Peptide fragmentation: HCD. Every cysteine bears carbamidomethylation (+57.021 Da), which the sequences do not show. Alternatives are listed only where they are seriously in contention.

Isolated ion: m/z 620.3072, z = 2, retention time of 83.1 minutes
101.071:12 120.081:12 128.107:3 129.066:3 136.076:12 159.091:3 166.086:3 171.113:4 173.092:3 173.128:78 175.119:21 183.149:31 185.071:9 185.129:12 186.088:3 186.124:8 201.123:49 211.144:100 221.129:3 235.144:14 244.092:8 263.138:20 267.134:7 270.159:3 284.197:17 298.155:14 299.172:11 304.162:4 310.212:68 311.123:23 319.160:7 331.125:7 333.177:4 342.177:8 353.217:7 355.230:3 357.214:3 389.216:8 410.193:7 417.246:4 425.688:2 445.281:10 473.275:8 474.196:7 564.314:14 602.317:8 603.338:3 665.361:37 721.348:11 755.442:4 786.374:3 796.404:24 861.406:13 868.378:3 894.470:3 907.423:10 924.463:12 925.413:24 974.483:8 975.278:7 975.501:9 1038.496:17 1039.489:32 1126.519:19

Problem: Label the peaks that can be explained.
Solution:
  101.07 imm Q
  120.08 imm F
  173.13 a2
  175.12 y1
  201.12 b2
  304.16 y2
  331.13 internal-SDQ
  417.25 y3
  564.31 y4
  665.36 y5
  796.40 y6
  924.46 y7
  1039.49 y8
  1126.52 y9

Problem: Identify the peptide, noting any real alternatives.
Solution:
1) LSDQMTFIER: 0.99
Probable co-eluting peptide: SILGM[+15.9949]TPGFGDK, 2+, precursor 619.81. Ions: y3 319.16, y7 721.35, y9 925.41, y10 1038.50